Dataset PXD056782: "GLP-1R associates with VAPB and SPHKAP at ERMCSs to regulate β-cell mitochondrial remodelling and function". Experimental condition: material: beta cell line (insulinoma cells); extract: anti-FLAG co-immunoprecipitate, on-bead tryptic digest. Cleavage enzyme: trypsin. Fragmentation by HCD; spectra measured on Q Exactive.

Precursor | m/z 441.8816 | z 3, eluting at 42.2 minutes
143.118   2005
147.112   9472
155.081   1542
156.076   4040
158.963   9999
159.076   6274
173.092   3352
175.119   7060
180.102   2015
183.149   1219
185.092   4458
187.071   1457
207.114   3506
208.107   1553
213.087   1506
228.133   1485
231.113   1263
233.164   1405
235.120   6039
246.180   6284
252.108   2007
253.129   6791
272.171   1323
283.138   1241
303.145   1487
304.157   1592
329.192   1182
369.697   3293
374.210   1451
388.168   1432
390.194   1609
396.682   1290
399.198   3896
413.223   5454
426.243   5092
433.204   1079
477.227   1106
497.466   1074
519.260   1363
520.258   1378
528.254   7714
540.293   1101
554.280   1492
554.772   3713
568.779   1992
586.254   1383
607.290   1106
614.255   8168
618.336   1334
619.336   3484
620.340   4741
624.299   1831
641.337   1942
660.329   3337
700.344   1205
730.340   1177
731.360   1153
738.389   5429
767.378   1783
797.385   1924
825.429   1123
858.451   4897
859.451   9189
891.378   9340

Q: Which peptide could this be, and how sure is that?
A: DPGQTSPLDTHR
Probability: 99%

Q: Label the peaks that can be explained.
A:
y4 528.254
y1 175.119
y3 413.223
y6 738.389
a2 185.092
y3^2 207.114
y6^2 369.697
y5 641.337
y5-17 624.299
b2 213.087
b6 586.254
y9-17^2 519.260
internal PGQ 283.138
y7 825.429

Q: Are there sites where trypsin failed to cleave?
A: No, none.

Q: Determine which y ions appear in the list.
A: y1, y3, y4, y5, y6 and y7.